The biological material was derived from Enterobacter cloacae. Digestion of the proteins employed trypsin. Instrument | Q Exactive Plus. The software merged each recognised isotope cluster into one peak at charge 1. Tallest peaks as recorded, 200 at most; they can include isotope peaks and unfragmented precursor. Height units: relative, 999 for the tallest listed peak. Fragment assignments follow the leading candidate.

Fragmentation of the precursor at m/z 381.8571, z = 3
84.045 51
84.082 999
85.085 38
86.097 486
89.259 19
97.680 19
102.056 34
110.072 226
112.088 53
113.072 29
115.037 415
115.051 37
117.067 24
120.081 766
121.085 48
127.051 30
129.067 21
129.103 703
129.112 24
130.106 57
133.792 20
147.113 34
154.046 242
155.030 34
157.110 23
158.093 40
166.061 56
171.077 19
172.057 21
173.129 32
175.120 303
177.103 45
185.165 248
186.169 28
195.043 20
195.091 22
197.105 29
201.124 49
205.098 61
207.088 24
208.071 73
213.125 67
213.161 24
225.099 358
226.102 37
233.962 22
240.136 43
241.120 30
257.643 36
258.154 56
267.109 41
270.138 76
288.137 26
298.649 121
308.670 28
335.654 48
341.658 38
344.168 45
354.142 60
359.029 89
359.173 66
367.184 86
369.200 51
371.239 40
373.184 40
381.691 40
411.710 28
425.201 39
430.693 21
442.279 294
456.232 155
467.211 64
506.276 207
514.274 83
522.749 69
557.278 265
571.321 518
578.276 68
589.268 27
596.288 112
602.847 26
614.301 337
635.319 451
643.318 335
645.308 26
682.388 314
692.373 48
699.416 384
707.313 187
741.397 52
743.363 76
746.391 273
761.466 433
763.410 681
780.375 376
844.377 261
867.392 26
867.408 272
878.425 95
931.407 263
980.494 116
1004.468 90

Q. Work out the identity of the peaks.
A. imm E-H2O (84.05); imm L/I (86.10); imm E (102.06); imm H (110.07); imm R-NH3 (112.09); y1-H2O (157.11); y1-NH3 (158.09); y1 (175.12); a2 (185.17); a2 isotope (186.17); b2 (213.16); b7++ (411.71); y4-CH4SO (514.27); y8++ (522.75); y4 (578.28); y5-CH4SO (643.32); y5 (707.31); y6-CH4SO (780.38); y6 (844.38); y7-CH4SO (867.41); y7 (931.41); y8-CH4SO (980.49)

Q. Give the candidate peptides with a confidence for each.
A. VISHEQQM[Oxidation]R
Confidence in the match: confident
Other contenders: -

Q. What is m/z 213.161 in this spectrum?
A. mz=213.161; ion=b2; description=the first 2 residues (VI), charge 1+